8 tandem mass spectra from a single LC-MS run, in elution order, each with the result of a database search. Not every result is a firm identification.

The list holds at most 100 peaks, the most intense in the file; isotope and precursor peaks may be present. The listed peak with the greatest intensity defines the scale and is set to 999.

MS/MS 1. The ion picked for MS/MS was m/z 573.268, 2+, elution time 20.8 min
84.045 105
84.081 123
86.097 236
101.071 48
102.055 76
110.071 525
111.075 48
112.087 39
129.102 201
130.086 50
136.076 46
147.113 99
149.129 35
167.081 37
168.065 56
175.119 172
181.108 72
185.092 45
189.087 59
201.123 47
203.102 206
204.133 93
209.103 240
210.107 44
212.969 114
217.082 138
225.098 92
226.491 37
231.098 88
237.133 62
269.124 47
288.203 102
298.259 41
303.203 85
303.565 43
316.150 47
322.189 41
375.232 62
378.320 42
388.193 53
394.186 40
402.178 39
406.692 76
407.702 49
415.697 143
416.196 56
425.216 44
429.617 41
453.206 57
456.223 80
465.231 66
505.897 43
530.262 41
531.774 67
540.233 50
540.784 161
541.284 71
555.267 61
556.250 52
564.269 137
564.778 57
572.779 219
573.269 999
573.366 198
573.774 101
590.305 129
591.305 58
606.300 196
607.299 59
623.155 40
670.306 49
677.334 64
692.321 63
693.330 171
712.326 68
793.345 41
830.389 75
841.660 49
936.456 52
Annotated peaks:
m/z 175.119: y1
m/z 322.189: y2
m/z 606.300: y5
m/z 693.330: y6
m/z 830.389: y7
m/z 415.697: y7++
m/z 465.231: y8++
m/z 217.082: b2
m/z 316.150: b3
m/z 453.206: b4
m/z 406.692: y7-H2O++
m/z 456.223: y8-H2O++
m/z 189.087: a2
m/z 425.216: a4
m/z 564.269: prec-H2O++
m/z 573.269: prec++
m/z 110.071: H immonium
m/z 112.087: R-NH3 immonium
m/z 111.075: H immonium 13C
m/z 416.196: y7++ 13C
m/z 573.774: prec++ 13C
m/z 607.299: y5 13C
Proposed sequence: TDVHSP[+15.9949]GNFR
Posterior probability: 70%
Alternative assignments: none of these (prob. 30%)

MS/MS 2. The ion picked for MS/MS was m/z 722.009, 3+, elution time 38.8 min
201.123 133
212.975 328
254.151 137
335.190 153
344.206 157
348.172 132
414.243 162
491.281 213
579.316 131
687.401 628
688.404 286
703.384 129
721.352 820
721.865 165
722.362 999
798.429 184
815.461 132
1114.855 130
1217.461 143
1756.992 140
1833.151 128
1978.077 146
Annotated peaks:
m/z 335.190: y3
m/z 491.281: y5
m/z 687.401: y7
m/z 344.206: y7++
m/z 815.461: y8
m/z 798.429: y8-NH3
m/z 1217.461: b14-H2O
m/z 201.123: internal SL
m/z 254.151: internal PVG
m/z 688.404: y7 13C
Proposed sequence: GGSGEGSEEAGTESLQPVGVSTK picked at isotope +1
Posterior probability: 60%
Alternative assignments: none of these (prob. 40%)

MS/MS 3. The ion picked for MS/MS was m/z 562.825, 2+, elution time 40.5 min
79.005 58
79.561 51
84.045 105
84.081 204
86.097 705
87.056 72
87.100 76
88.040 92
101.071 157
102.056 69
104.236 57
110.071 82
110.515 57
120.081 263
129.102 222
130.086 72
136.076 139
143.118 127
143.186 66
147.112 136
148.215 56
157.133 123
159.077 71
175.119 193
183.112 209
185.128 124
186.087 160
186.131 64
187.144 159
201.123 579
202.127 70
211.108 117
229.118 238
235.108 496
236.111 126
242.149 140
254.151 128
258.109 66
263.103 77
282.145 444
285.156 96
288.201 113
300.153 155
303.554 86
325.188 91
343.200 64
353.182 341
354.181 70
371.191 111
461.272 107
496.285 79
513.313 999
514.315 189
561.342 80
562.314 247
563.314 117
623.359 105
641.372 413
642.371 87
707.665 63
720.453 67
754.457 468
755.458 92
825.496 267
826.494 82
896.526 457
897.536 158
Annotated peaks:
m/z 175.119: y1
m/z 288.201: y2
m/z 513.313: y4
m/z 641.372: y5
m/z 754.457: y6
m/z 825.496: y7
m/z 896.526: y8
m/z 229.118: b2
m/z 300.153: b3
m/z 371.191: b4
m/z 496.285: y4-NH3
m/z 211.108: b2-H2O
m/z 282.145: b3-H2O
m/z 353.182: b4-H2O
m/z 102.056: a1
m/z 201.123: a2
m/z 157.133: internal AL-CO
m/z 185.128: internal AL
m/z 242.149: internal LQ
m/z 84.045: E-H2O immonium
m/z 86.097: L/I immonium
m/z 101.071: Q immonium
m/z 87.100: L/I immonium 13C
m/z 202.127: a2 13C
m/z 514.315: y4 13C
m/z 642.371: y5 13C
m/z 755.458: y6 13C
m/z 826.494: y7 13C
m/z 897.536: y8 13C
Proposed sequence: EVAALQPQLR
Posterior probability: 99%

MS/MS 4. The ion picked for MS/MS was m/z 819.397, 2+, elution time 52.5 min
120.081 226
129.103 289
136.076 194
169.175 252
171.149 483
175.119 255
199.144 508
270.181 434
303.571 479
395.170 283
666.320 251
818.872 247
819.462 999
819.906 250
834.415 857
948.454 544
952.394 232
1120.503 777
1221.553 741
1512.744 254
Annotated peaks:
m/z 175.119: y1
m/z 395.170: y3
m/z 666.320: y6
m/z 834.415: y8
m/z 948.454: y9
m/z 1120.503: y11
m/z 1221.553: y12
m/z 199.144: b2
m/z 270.181: b3
m/z 171.149: a2
m/z 120.081: F immonium
Proposed sequence: VVAFTGDNPASLAGM[+31.9898]R
Posterior probability: 85%
Alternative assignments: none of these (prob. 15%)

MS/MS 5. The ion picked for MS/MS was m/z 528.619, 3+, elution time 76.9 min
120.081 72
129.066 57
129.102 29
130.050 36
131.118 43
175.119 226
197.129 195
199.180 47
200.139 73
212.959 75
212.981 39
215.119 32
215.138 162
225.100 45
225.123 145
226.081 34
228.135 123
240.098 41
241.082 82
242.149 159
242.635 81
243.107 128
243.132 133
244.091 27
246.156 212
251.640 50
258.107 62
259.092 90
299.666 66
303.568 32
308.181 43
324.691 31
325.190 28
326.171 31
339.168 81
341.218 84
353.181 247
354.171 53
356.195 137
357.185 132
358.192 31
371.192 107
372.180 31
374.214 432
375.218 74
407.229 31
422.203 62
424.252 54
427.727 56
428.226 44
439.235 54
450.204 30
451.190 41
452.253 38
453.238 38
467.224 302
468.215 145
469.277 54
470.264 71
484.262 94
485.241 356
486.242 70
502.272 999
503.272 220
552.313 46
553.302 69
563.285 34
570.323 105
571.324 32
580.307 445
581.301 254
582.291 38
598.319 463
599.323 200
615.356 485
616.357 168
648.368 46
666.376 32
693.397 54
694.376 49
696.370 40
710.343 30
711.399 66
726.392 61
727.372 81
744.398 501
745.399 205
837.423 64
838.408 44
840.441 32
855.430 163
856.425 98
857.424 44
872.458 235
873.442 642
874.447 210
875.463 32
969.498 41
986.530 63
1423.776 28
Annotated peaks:
m/z 175.119: y1
m/z 246.156: y2
m/z 374.214: y3
m/z 502.272: y4
m/z 251.640: y4++
m/z 615.356: y5
m/z 308.181: y5++
m/z 744.398: y6
m/z 873.442: y7
m/z 986.530: y8
m/z 243.132: b2
m/z 371.192: b3
m/z 598.319: b5
m/z 711.399: b6
m/z 840.441: b7
m/z 357.185: y3-NH3
m/z 484.262: y4-H2O
m/z 299.666: y5-NH3++
m/z 726.392: y6-H2O
m/z 727.372: y6-NH3
m/z 855.430: y7-H2O
m/z 225.123: b2-H2O
m/z 353.181: b3-H2O
m/z 467.224: b4-H2O
m/z 580.307: b5-H2O
m/z 693.397: b6-H2O
m/z 694.376: b6-NH3
m/z 215.138: a2
m/z 570.323: a5
m/z 200.139: internal NL-CO
m/z 228.135: internal NL
m/z 241.082: internal Q[+0.9840]E-H2O
m/z 242.149: internal LQ
m/z 243.107: internal QN
m/z 259.092: internal Q[+0.9840]E
m/z 341.218: internal NLI
m/z 356.195: internal LQN
m/z 469.277: internal LQNL
m/z 358.192: y3-NH3 13C
m/z 375.218: y3 13C
m/z 503.272: y4 13C
m/z 571.324: a5 13C
m/z 599.323: b5 13C
m/z 616.357: y5 13C
m/z 745.399: y6 13C
m/z 874.447: y7 13C
Proposed sequence: ELQNLIQ[+0.9840]ELQQAR
Posterior probability: 98%

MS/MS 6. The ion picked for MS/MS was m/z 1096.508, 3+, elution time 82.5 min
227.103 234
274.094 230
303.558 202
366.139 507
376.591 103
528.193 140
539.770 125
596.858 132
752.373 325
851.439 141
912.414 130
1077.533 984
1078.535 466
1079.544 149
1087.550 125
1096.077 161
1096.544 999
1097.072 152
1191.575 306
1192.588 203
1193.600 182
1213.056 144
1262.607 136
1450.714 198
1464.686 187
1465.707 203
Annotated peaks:
m/z 752.373: y6
m/z 851.439: y7
m/z 1077.533: y9
m/z 1191.575: y10
m/z 1262.607: y11
m/z 227.103: internal PE
m/z 1078.535: y9 13C
m/z 1079.544: y9 13C2
m/z 1192.588: y10 13C
m/z 1193.600: y10 13C2
Proposed sequence: SDSWSLASLSSTEELDLSDANPEVTMTMLR picked at isotope +2
Posterior probability: 60%
Alternative assignments: none of these (prob. 40%)

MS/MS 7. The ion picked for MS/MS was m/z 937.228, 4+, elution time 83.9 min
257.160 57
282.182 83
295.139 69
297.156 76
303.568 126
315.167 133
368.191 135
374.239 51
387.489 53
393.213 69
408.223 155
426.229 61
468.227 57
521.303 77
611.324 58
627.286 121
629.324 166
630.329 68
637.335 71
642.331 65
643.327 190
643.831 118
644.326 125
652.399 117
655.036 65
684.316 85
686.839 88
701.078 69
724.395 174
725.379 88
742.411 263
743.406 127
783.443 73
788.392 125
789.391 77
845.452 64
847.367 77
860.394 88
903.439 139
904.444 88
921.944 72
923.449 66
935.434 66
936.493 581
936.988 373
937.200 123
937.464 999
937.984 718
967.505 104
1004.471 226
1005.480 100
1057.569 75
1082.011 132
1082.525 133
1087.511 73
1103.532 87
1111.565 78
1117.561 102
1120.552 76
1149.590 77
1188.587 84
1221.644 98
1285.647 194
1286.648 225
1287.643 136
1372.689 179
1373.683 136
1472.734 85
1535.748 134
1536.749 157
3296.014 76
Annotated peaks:
m/z 393.213: y3
m/z 788.392: y6
m/z 903.439: y7
m/z 1004.471: y8
m/z 1117.561: y9
m/z 1188.587: y10
m/z 1285.647: y11
m/z 643.327: y11++
m/z 1372.689: y12
m/z 686.839: y12++
m/z 1535.748: y13
m/z 315.167: b3
m/z 629.324: b7
m/z 742.411: b8
m/z 967.505: b10
m/z 1221.644: y11-CH4SO
m/z 297.156: b3-H2O
m/z 368.191: b4-H2O
m/z 611.324: b7-H2O
m/z 724.395: b8-H2O
m/z 725.379: b8-NH3
m/z 282.182: internal PAL
m/z 652.399: internal PQISLI
m/z 630.329: b7 13C
m/z 643.831: y11++ 13C
m/z 644.326: y11++ 13C2
m/z 789.391: y6 13C
m/z 904.444: y7 13C
m/z 1005.480: y8 13C
m/z 1286.648: y11 13C
m/z 1287.643: y11 13C2
m/z 1373.683: y12 13C
m/z 1536.749: y13 13C
Proposed sequence: NVTASGVIPQISLIMGPC[+71.0371]AGGAVYSPALTDFTFM[+15.9949]VK picked at isotope +3
Posterior probability: 90%

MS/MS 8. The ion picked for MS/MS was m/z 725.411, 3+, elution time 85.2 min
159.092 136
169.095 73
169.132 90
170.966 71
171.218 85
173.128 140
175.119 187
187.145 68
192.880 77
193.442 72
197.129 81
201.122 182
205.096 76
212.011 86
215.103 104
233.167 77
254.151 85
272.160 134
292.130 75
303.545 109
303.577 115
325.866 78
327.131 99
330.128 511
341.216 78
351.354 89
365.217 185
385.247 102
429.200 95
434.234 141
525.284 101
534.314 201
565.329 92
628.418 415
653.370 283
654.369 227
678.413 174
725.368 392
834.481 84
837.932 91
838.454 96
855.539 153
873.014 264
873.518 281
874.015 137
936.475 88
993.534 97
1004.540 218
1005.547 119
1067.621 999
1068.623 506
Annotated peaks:
m/z 175.119: y1
m/z 628.418: y5
m/z 855.539: y7
m/z 1067.621: y9
m/z 534.314: y9++
m/z 873.014: y16++
m/z 215.103: b2
m/z 330.128: b3
m/z 429.200: b4
m/z 993.534: b10
m/z 169.132: internal VP-CO
m/z 173.128: internal IS-CO
m/z 197.129: internal VP
m/z 201.122: internal IS
m/z 327.131: internal PDN
m/z 341.216: internal NIL
m/z 365.217: internal PPGI
m/z 873.518: y16++ 13C
m/z 874.015: y16++ 13C2
m/z 1068.623: y9 13C
Proposed sequence: VDDVPPGISLLPDNILQVLR picked at isotope +1
Posterior probability: 90%

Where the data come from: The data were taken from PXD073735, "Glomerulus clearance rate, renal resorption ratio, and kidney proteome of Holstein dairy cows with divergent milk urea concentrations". Organism: Bos taurus. The sample: strain: German Holstein; material: kidney cortex and medulla; medium: total mixed ration, 15% crude protein. Proteins were subjected to digestion with trypsin. The instrument was Q Exactive HF.